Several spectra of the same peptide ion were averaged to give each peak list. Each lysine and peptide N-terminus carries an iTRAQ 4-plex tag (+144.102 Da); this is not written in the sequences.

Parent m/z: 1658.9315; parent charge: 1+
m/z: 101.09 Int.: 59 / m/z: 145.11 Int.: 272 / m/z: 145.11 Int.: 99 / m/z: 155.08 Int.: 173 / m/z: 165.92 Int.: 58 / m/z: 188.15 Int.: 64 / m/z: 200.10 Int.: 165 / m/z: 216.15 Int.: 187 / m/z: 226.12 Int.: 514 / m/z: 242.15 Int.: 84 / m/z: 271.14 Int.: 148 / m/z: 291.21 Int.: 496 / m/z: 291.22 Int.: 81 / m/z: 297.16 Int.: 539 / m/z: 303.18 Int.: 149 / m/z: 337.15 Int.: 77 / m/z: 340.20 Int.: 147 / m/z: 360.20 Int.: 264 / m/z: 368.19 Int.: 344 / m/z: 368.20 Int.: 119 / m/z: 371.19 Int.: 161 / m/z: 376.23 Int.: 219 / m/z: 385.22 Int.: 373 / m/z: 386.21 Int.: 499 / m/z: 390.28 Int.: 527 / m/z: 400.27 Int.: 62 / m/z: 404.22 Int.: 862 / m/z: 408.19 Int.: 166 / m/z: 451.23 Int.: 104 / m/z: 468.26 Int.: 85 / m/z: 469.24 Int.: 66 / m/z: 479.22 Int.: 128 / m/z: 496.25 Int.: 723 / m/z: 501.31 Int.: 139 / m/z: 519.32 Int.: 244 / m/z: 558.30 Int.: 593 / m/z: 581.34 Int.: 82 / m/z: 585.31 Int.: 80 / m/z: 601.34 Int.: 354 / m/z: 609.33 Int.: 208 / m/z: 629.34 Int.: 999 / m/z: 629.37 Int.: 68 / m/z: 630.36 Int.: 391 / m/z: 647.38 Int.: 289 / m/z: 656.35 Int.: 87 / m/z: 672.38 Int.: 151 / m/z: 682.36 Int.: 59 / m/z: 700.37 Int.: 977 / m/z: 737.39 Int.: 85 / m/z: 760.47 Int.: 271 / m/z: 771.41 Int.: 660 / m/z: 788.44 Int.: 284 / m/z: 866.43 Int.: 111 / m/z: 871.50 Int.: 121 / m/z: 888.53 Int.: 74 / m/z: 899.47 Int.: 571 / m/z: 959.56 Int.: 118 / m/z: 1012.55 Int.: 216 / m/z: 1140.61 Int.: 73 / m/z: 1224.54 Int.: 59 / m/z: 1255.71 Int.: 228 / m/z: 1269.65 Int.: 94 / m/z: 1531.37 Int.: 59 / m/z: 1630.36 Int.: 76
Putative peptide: ASTPGAAAQIQEVK, confident, 99%
Elemental formula: C66[13C]6H123N19[15N]2O23
Backbone bonds with an ion: 12 of 13
Order not fixed by the main ion series: P4-G5
Fragment ions:
m/z: 101.09 Int.: 59 <?> / m/z: 145.11 Int.: 272 <tag ion> / m/z: 145.11 Int.: 99 <?> / m/z: 155.08 Int.: 173 <int PG> / m/z: 165.92 Int.: 58 <?> / m/z: 188.15 Int.: 64 <a1> / m/z: 200.10 Int.: 165 <int AQ> / m/z: 216.15 Int.: 187 <b1> / m/z: 226.12 Int.: 514 <int PGA> / m/z: 242.15 Int.: 84 <int QI> / m/z: 271.14 Int.: 148 <int AAQ> / m/z: 291.21 Int.: 496 <y1> / m/z: 291.22 Int.: 81 <?> / m/z: 297.16 Int.: 539 <int PGAA> / m/z: 303.18 Int.: 149 <b2> / m/z: 337.15 Int.: 77 <?> / m/z: 340.20 Int.: 147 <?> / m/z: 360.20 Int.: 264 <?> / m/z: 368.19 Int.: 344 <int PGAAA> / m/z: 368.20 Int.: 119 <?> / m/z: 371.19 Int.: 161 <int IQE> / m/z: 376.23 Int.: 219 <a3> / m/z: 385.22 Int.: 373 <?> / m/z: 386.21 Int.: 499 <?> / m/z: 390.28 Int.: 527 <y2> / m/z: 400.27 Int.: 62 <?> / m/z: 404.22 Int.: 862 <b3> / m/z: 408.19 Int.: 166 <?> / m/z: 451.23 Int.: 104 <?> / m/z: 468.26 Int.: 85 <?> / m/z: 469.24 Int.: 66 <?> / m/z: 479.22 Int.: 128 <?> / m/z: 496.25 Int.: 723 <int PGAAAQ> / m/z: 501.31 Int.: 139 <y3-H2O> / m/z: 519.32 Int.: 244 <y3> / m/z: 558.30 Int.: 593 <b5> / m/z: 581.34 Int.: 82 <?> / m/z: 585.31 Int.: 80 <?> / m/z: 601.34 Int.: 354 <a6> / m/z: 609.33 Int.: 208 <?> / m/z: 629.34 Int.: 999 <b6> / m/z: 629.37 Int.: 68 <y4-H2O> / m/z: 630.36 Int.: 391 <?> / m/z: 647.38 Int.: 289 <y4> / m/z: 656.35 Int.: 87 <?> / m/z: 672.38 Int.: 151 <a7> / m/z: 682.36 Int.: 59 <b7-H2O> / m/z: 700.37 Int.: 977 <b7> / m/z: 737.39 Int.: 85 <?> / m/z: 760.47 Int.: 271 <y5> / m/z: 771.41 Int.: 660 <b8> / m/z: 788.44 Int.: 284 <?> / m/z: 866.43 Int.: 111 <?> / m/z: 871.50 Int.: 121 <?> / m/z: 888.53 Int.: 74 <y6> / m/z: 899.47 Int.: 571 <b9> / m/z: 959.56 Int.: 118 <y7> / m/z: 1012.55 Int.: 216 <b10> / m/z: 1140.61 Int.: 73 <b11> / m/z: 1224.54 Int.: 59 <?> / m/z: 1255.71 Int.: 228 <y11> / m/z: 1269.65 Int.: 94 <b12> / m/z: 1531.37 Int.: 59 <?> / m/z: 1630.36 Int.: 76 <?>

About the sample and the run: Sample origin: Plasmodium falciparum. Peptide fragmentation: HCD.